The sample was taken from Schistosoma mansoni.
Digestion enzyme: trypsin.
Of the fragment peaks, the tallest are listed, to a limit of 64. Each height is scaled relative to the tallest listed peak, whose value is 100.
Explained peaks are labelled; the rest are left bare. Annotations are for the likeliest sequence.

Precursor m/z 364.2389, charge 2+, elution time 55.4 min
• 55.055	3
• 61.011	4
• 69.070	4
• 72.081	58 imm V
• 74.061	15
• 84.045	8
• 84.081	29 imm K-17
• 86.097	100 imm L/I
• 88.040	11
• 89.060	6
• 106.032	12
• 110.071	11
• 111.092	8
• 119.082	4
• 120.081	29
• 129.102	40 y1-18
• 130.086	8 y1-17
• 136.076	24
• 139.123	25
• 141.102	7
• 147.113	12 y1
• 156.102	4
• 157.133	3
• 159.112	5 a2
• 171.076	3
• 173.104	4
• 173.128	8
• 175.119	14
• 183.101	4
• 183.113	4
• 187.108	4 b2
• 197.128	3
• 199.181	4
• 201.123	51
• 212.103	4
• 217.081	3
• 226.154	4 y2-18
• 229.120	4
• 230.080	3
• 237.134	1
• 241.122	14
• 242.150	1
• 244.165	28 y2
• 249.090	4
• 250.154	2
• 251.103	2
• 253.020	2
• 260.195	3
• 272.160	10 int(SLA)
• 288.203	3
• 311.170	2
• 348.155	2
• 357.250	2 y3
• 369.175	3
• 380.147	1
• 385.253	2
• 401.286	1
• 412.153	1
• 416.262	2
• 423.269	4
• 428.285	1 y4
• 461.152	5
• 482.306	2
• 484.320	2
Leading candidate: VSLAIPK
Probability correct: 0.99
Runners-up: none
Modifications: none
Molecular formula: C34H62N8O9
Mass error: -1.0 ppm
Protein's organism: Schistosoma mansoni
Observed mass: 726.463 Da
Residues whose order the peaks leave open: V1-S2